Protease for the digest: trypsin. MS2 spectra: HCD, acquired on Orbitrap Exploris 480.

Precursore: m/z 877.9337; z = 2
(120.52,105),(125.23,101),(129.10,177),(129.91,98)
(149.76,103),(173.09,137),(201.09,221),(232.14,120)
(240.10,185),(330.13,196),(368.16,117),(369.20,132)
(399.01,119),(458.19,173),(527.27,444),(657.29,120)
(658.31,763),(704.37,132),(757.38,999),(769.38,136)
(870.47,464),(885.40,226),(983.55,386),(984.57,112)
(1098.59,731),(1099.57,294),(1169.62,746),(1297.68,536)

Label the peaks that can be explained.
232.14 y2; 369.20 y3; 527.27 y5; 658.31 y6; 757.38 y7; 870.47 y8; 983.55 y9; 1098.59 y10; 1169.62 y11; 1297.68 y12; 201.09 b2; 330.13 b3; 458.19 b4; 657.29 b6; 885.40 b8; 704.37 y13-H2O^2; 769.38 y14-NH3^2; 173.09 a2

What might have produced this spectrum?
  AEEQQADLIVMGTHGR, 0.99